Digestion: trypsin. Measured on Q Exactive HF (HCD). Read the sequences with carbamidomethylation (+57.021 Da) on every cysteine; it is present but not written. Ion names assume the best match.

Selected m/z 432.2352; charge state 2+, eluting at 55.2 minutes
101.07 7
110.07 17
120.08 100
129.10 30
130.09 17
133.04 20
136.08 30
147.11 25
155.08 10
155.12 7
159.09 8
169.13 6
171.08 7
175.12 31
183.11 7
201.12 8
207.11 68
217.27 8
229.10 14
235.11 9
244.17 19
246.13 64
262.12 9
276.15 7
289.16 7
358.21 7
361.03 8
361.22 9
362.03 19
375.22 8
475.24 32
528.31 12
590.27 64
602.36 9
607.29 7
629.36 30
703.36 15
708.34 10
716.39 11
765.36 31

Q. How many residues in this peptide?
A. It contains 7 residues.

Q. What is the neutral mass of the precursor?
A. Using (m/z − 1.00728) × 2, the mass is 862.456 Da.

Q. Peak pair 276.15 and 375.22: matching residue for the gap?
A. The spacing comes out at 99.07. That corresponds to valine (V), residue mass 99.07.

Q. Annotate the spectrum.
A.
y1	147.11
y2	276.15
y3	375.22
y5	602.36
y6	716.39
b2	262.12
y1-H2O	129.10
y1-NH3	130.09
immonium Q	101.07
immonium F	120.08

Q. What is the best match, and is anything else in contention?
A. FNVQVEK
Match probability: 0.99

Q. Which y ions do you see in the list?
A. y1, y2, y3, y5 and y6.